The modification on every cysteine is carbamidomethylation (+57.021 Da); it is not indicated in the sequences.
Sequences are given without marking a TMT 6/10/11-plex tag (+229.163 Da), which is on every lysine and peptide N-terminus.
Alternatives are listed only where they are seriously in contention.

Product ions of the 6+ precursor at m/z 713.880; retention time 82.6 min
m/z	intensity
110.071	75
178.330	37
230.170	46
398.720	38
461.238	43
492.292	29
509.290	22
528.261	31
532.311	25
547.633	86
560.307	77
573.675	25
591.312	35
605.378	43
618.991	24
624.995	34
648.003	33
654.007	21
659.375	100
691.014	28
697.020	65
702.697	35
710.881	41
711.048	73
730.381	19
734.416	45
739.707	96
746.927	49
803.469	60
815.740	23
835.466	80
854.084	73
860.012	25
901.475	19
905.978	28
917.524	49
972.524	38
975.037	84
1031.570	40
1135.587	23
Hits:
  ACVVHGSDLKDMTSEQLDDILKYHTEIVFAR (99%)
Mods: only the fixed ones | Matched intensity: 88% | Bond coverage: 23 of 30 | Taxon: Homo sapiens | Measured neutral mass: 4277.236 Da
Identified fragments: 492.29: y4 | 605.38: y5 +I | 734.42: y6 +E | 835.47: y7 +T | 972.52: y8 +H | 1135.59: y9 +Y | 746.93: y10++ +K | 803.47: y11++ +L | 860.01: y12++ +I | 573.68: y12+++ | 917.52: y13++ +D | 975.04: y14++ +D | 1031.57: y15++ +L | 461.24: b2 +AC | 560.31: b3 +V | 659.38: b4 +V | 398.72: b5++ +H | 528.26: b8++ +GSD | 509.29: b10+++ +LK | 547.63: b11+++ +D | 591.31: b12+++ +M | 625.00: b13+++ +T | 654.01: b14+++ +S | 697.02: b15+++ +E | 739.71: b16+++ +Q | 815.74: b18+++ +LD | 854.08: b19+++ +D | 532.31: a3 | 710.88: precursor-H2O^6 | 711.05: precursor-NH3^6 | 110.07: imm(H) | 230.17: intact tag

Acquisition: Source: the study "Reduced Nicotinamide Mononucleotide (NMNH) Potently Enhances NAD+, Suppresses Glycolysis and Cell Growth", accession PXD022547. The sample material stems from Homo sapiens. enzyme=trypsin. These are HCD spectra acquired on Orbitrap Fusion Lumos.